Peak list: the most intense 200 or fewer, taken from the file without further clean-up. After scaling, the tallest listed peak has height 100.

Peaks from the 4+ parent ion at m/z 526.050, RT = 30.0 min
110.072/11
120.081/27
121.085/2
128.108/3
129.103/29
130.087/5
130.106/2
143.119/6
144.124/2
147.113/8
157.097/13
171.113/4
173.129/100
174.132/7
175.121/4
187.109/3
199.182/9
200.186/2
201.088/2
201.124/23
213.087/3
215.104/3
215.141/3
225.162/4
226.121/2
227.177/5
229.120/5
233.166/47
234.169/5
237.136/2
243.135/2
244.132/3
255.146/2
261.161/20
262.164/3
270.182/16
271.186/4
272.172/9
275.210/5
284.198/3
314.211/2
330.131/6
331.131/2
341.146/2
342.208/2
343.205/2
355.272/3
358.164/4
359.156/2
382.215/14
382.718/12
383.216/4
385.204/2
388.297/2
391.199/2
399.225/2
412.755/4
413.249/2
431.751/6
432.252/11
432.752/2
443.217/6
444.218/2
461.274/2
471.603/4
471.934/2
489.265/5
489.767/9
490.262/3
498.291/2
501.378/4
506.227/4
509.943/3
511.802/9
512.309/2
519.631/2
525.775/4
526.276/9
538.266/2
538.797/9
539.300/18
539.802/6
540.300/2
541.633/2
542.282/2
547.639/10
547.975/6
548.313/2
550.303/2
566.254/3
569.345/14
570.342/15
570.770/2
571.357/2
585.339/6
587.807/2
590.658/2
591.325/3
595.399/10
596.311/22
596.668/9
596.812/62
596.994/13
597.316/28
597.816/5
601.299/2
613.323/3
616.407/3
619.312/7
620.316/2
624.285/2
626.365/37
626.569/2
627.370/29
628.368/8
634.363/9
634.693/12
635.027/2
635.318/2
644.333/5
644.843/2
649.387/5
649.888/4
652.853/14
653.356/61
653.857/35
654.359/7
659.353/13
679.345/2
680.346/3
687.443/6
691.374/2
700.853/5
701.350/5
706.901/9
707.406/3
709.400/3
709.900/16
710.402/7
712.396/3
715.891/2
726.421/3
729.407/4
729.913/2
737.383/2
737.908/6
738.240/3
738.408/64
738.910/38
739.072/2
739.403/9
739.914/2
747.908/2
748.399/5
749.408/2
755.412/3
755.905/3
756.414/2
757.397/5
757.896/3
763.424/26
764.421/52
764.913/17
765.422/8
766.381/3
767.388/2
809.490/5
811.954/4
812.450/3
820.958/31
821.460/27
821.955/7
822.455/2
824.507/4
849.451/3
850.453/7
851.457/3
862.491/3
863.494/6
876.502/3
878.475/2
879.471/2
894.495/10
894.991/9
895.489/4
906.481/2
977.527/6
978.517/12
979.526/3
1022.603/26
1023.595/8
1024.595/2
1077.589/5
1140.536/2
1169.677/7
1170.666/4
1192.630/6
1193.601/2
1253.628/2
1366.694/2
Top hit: SILFIDDKFPTHADLLKK
Est. probability: 99%
Other candidates: n/a
Molecular formula: C99H157N23O27
Monoisotopic mass: 2100.1619 Da
Share of listed intensity explained: 33%
Bond coverage: 15 of 17
Protein: Response receiver domain-containing protein (DVU_1748, Q72B88)
Location: 21-38
Organism: Nitratidesulfovibrio vulgaris
Peak assignments:
ion	m/z
imm. H	110.072
imm. F	120.081
imm. F M+1	121.085
y1-H2O	129.103
y1-NH3	130.087
y1-H2O M+1	130.106
y1	147.113
a2	173.129
a2 M+1	174.132
b2	201.124
y2	275.210
b3	314.211
int(LLK)	355.272
int(DDK)	359.156
y3	388.297
int(DKF)	391.199
y7++	412.755
b4	461.274
y12+++	471.603
y12+++ M+1	471.934
y4	501.378
int(DDKF)	506.227
y13+++	509.943
y9++	511.802
y14+++	547.639
y14+++ M+1	547.975
y14+++ M+2	548.313
y10++	585.339
y15+++	596.668
y5	616.407
y16+++	634.363
y16+++ M+1	634.693
y16+++ M+2	635.027
int(PTHADL)	635.318
y11++	649.387
y11++ M+1	649.888
y6	687.443
y12++	706.901
y12++ M+1	707.406
y13-H2O++	755.412
y13-NH3++	755.905
y13-NH3++ M+1	756.414
y13++	764.421
y14-H2O++	811.954
y14-H2O++ M+1	812.450
y14++	820.958
y14++ M+1	821.460
y14++ M+2	821.955
y14++ M+3	822.455
y7	824.507
y15++	894.495
y15++ M+1	894.991
y15++ M+2	895.489
y9	1022.603
y10	1169.677
Likely also present: VGLLDVDVHGPSIPR [z=3] - b2 157.097, y1 175.121, b3 270.182, y2 272.172, b5 498.291, y5 569.345, y6 626.365, y7 763.424, y8 862.491, y9 977.527

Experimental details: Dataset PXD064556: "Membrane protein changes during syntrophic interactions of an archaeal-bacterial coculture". Species in the dataset: Nitratidesulfovibrio vulgaris str. Hildenborough and Methanococcus maripaludis S2. Experimental condition: material: whole cells; medium: CCMA medium, anaerobic, 37 °C; time: stationary phase. Proteins were proteolysed with trypsin. Instrument: Orbitrap Exploris 480; fragmentation: HCD.